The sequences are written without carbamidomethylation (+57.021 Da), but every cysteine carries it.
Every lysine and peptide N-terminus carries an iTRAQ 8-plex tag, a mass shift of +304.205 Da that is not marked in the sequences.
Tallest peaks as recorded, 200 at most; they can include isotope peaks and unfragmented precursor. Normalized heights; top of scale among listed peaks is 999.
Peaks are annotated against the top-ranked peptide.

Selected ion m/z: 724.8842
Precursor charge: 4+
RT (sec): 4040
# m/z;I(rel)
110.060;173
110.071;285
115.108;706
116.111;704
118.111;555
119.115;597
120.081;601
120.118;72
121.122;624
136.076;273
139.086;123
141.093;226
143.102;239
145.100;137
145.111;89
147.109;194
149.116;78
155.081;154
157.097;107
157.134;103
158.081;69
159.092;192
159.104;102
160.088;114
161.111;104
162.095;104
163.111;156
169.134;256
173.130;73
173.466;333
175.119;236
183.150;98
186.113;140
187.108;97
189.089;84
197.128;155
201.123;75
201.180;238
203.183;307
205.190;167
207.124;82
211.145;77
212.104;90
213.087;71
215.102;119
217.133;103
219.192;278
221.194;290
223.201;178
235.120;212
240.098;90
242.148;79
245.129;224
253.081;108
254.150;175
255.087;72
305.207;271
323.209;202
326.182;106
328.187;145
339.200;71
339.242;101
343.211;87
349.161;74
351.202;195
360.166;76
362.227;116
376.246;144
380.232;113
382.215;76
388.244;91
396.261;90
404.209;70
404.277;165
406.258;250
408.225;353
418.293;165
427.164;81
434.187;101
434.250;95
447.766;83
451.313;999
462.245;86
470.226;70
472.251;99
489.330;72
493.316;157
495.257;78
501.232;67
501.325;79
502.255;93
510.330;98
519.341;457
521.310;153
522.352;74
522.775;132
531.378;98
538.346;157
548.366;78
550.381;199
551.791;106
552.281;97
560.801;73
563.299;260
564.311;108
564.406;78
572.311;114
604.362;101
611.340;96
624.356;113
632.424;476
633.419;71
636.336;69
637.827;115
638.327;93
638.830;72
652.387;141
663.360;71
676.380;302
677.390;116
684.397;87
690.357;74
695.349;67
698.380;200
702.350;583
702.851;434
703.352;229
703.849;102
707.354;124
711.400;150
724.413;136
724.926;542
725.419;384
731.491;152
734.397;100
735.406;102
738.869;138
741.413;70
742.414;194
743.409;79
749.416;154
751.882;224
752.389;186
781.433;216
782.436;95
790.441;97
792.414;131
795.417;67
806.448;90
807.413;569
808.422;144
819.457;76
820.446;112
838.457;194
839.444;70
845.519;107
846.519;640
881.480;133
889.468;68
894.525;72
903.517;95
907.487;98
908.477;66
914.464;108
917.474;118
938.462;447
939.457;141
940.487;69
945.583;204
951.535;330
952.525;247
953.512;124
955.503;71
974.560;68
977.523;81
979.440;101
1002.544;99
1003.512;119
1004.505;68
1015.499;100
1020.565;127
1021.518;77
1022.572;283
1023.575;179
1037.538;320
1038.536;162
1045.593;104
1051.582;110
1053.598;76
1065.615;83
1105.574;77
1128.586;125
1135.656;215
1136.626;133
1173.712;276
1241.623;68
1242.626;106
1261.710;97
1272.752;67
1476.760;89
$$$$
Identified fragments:
451.313 → y1
538.346 → y2
781.433 → y5
838.457 → y6
951.535 → y7
977.523 → y16(2+)
376.246 → b1
489.330 → b2
472.251 → b6(2+)
522.775 → b7(2+)
572.311 → b8(2+)
637.827 → b9(2+)
702.350 → b10(2+)
751.882 → b11(2+)
382.215 → y5-18(2+)
820.446 → y6-18
563.299 → b8-18(2+)
1021.518 → b16-17(2+)
110.071 → imm(H)
115.108 → reporter
116.111 → reporter
118.111 → reporter
119.115 → reporter
120.118 → reporter
121.122 → reporter
638.327 → b9(2+) iso1
638.830 → b9(2+) iso2
702.851 → b10(2+) iso1
703.352 → b10(2+) iso2
703.849 → b10(2+) iso3
752.389 → b11(2+) iso1
782.436 → y5 iso1
Leading candidate: ALGMHETVMEVMVNVLGGGESK (0.99)
Calculated mass: 2895.5118 Da | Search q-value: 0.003

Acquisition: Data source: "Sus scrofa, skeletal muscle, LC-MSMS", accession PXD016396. Sample species: Sus scrofa domesticus. Sample conditions: run type: fraction series; strain: Duroc x Landrace x Large White crossbred; material: longissimus dorsi skeletal muscle; multiplexed diets: control (1.31% lysine), lysine deficiency (0.83% lysine), lysine rescue, pooled reference; fraction: 10. The peptides come from proteins digested with trypsin. Fragmentation: HCD; instrument: Orbitrap Fusion.